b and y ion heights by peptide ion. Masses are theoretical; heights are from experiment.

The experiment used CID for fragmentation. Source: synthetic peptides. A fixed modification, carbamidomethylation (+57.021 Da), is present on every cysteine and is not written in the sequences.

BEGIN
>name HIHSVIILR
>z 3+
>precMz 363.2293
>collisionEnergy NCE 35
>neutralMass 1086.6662
175.119=7 y1
194.608=6 b3(2+)
201.147=5 y3(2+)
238.124=16 b4(2+)
251.150=4 b2
257.689=17 y4(2+)
288.203=61 y2
307.223=3 y5(2+)
344.200=27 b6(2+)
350.739=10 y6(2+)
388.209=8 b3
401.287=63 y3
419.269=2 y7(2+)
457.285=20 b8(2+)
475.241=11 b4
475.811=7 y8(2+)
514.371=100 y4
574.310=16 b5
613.440=5 y5
687.394=4 b6
700.472=1 y6
END

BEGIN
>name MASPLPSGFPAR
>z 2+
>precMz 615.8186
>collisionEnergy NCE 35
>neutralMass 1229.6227
203.085=3 b2
290.117=12 b3
343.209=13 y3
366.195=17 y7(2+)
387.170=2 b4
422.737=5 y8(2+)
471.264=61 y9(2+)
490.277=3 y4
500.254=31 b5
514.780=100 y10(2+)
547.299=6 y5
550.298=4 y11(2+)
597.307=24 b6
634.331=4 y6
684.339=2 b7
731.383=97 y7
741.360=3 b8
844.468=5 y8
888.428=14 b9
941.520=51 y9
1028.552=13 y10
1099.589=3 y11
END

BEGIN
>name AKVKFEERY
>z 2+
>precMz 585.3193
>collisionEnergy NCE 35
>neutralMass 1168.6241
182.081=1 y1
200.139=18 b2
299.208=25 b3
338.182=13 y2
427.303=13 b4
436.219=8 y6(2+)
467.225=43 y3
485.753=31 y7(2+)
494.782=29 b8(2+)
549.801=11 y8(2+)
574.371=4 b5
596.267=24 y4
703.414=16 b6
743.336=100 y5
832.456=6 b7
871.431=70 y6
970.499=54 y7
END